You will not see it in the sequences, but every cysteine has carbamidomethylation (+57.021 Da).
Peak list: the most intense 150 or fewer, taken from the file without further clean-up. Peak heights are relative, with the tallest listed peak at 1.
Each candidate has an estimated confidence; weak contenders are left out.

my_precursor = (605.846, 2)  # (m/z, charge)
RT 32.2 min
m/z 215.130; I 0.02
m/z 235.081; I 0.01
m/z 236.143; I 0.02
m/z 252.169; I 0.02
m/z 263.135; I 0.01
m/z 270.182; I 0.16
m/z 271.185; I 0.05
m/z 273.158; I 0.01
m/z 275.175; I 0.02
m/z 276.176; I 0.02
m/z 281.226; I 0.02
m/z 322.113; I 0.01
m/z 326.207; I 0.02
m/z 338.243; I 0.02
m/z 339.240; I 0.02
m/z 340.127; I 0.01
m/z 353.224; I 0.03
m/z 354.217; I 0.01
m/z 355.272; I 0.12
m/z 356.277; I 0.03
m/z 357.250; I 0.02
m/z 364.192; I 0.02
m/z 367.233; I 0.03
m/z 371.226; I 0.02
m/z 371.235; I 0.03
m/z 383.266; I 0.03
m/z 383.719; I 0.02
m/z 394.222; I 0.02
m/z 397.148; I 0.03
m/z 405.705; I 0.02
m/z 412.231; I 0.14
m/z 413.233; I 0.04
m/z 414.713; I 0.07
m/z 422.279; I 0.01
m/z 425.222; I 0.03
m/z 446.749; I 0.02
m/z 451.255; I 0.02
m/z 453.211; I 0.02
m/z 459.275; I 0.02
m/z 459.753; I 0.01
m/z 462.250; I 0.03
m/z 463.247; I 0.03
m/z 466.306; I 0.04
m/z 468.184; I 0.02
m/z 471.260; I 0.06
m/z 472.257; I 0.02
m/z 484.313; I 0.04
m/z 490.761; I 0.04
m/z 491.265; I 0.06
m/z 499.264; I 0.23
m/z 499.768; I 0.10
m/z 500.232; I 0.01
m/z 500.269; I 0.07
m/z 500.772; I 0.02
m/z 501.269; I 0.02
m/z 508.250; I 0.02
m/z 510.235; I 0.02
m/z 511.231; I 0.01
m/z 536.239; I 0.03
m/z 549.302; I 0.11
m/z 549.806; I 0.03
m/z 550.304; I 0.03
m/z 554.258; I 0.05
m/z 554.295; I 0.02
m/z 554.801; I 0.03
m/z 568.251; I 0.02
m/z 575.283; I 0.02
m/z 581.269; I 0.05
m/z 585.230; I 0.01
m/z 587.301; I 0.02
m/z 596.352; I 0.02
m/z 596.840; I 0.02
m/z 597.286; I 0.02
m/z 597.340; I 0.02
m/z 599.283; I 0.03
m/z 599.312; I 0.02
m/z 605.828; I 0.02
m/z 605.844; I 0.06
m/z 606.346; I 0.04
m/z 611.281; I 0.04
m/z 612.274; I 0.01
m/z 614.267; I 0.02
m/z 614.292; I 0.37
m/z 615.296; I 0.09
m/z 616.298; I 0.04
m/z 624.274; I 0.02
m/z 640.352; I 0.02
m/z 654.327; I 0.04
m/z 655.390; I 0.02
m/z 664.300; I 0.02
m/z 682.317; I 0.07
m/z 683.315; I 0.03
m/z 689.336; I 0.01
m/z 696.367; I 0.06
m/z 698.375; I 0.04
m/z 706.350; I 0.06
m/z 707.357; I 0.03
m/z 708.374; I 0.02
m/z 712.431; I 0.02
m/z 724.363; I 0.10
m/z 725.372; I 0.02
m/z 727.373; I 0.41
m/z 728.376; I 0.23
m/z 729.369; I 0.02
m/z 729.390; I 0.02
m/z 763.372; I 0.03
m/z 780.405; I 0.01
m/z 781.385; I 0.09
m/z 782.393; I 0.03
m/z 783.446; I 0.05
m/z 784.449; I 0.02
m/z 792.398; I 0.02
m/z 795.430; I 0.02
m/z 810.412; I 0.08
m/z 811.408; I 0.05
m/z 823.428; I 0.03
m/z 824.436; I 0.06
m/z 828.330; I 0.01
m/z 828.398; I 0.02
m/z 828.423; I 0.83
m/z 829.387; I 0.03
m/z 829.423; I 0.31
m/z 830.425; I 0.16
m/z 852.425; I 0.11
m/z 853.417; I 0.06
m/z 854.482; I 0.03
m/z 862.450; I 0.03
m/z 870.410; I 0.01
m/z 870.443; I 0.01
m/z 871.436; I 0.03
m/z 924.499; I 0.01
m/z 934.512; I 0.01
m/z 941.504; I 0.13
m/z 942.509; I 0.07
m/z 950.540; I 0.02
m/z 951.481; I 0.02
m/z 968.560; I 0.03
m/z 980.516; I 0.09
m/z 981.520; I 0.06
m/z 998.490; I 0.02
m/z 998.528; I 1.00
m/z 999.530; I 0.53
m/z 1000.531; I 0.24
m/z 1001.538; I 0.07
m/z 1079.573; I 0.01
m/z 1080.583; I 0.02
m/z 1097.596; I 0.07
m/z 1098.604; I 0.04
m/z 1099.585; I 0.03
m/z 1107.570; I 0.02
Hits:
* LVGLTIDSHGAK, almost certain
PTMs: none
Molecular formula: C53H91N15O17
Bond coverage: 9 of 11
Precursor neutral mass: 1209.677 Da
Residues the ladder does not order: G10-K12
What each peak is: b3-H2O (252.17) | b3 (270.18) | b3 13C (271.19) | y3 (275.18) | int. DSH-H2O (322.11) | int. DSH (340.13) | a4 (355.27) | a4 13C (356.28) | y7++ (364.19) | b4 (383.27) | y4-H2O (394.22) | int. DSHG (397.15) | y8-H2O++ (405.71) | y4 (412.23) | y4 13C (413.23) | y8++ (414.71) | int. IDSH (453.21) | b9-H2O++ (459.75) | y9-H2O++ (462.25) | b5-H2O (466.31) | y9++ (471.26) | b5 (484.31) | y10-H2O++ (490.76) | y5 (499.26) | y5 13C (500.27) | y5 13C2 (501.27) | y11++ (549.30) | y11++ 13C (549.81) | y11++ 13C2 (550.30) | prec-H2O++ (596.84) | prec-H2O++ 13C (597.34) | prec++ (605.84) | prec++ 13C (606.35) | y6 (614.29) | y6 13C (615.30) | y6 13C2 (616.30) | b7 (712.43) | y7 (727.37) | y7 13C (728.38) | y8-H2O (810.41) | y8 (828.42) | y8 13C (829.42) | y8 13C2 (830.43) | y9 (941.50) | y9 13C (942.51) | y10-H2O (980.52) | y10-H2O 13C (981.52) | y10 (998.53) | y10 13C (999.53) | y10 13C2 (1000.53) | y10 13C3 (1001.54) | y11-NH3 (1080.58) | y11 (1097.60) | y11 13C (1098.60)

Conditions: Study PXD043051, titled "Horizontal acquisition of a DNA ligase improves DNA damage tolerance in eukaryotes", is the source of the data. The analysed material came from Adineta vaga. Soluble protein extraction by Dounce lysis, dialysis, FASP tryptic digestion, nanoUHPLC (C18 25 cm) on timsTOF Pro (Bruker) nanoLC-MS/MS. Sample details: material: whole animal soluble protein extract. The proteins had been digested by trypsin. Tandem mass spectra were obtained on timsTOF Pro.